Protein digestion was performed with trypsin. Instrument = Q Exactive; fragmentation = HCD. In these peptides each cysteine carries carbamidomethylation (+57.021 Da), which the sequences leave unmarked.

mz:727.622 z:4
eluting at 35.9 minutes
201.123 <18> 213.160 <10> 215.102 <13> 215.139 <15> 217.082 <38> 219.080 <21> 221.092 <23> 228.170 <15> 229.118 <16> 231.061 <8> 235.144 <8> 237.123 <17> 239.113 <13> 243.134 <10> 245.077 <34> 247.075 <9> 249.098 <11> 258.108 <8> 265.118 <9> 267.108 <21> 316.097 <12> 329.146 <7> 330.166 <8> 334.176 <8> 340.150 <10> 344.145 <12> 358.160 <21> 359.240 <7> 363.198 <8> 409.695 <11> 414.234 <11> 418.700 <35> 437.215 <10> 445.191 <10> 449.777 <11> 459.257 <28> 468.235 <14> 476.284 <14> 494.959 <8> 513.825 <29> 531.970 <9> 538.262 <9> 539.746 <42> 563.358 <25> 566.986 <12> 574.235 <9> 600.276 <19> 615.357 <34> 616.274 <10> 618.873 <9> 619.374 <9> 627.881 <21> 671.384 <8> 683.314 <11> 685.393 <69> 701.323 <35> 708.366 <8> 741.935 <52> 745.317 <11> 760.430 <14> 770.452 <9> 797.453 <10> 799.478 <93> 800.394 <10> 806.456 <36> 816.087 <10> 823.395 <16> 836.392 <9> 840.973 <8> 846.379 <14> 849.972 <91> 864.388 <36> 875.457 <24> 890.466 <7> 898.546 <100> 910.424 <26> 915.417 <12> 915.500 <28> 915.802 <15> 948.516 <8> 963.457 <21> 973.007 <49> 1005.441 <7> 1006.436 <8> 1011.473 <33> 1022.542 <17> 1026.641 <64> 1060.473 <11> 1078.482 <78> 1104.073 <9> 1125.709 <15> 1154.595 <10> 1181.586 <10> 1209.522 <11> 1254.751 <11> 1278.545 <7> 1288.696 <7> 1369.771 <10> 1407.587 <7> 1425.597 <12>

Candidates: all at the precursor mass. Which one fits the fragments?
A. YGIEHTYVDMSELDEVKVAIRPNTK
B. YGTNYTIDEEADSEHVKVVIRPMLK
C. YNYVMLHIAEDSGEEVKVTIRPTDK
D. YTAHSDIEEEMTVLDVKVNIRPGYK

Option A, YGIEHTYVDMSELDEVKVAIRPNTK.

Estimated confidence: firm
Peak identities:
201.123,int. LD-28
215.102,int. VD
217.082,int. SE
219.080,int. MS
221.092,b2
228.170,int. VK
229.118,int. LD
237.123,int. TY-28
239.113,int. HT
243.134,int. IE
245.077,int. DE
247.075,int. DM
249.098,int. EH-18
265.118,int. TY
267.108,int. EH
330.166,int. SEL
334.176,b3
340.150,int. ELD-18
344.145,int. DEV
358.160,int. ELD
437.215,int. GIEH
445.191,int. SELD
449.777,y8^2+
459.257,y4
494.959,y13^3+
513.825,y9^2+
539.746,b9^2+
563.358,y10^2+
566.986,y15^3+
600.276,b5
615.357,y5
618.873,y11-18^2+
619.374,y11-18^2+ isotope
627.881,y11^2+
683.314,b6-18
685.393,y12^2+
701.323,b6
741.935,y13^2+
797.453,y14-18^2+
799.478,y7
806.456,y14^2+
836.392,a7
840.973,y15-18^2+
846.379,b7-18
849.972,y15^2+
864.388,b7
898.546,y8
915.500,y16^2+
963.457,b8
973.007,y17^2+
1022.542,y18^2+
1026.641,y9
1060.473,b9-18
1078.482,b9
1104.073,y19^2+
1125.709,y10
1154.595,y20^2+
1209.522,b10
1254.751,y11
1278.545,b11-18
1369.771,y12
1407.587,b12-18
1425.597,b12
Probable co-eluting peptide: LTGATTSEDEVVVDGNIITSR, charge 3, m/z 726.37; its peaks: b2 215.139, y3 363.198, y4 476.284, y7 760.430, y8 875.457, b10 1005.441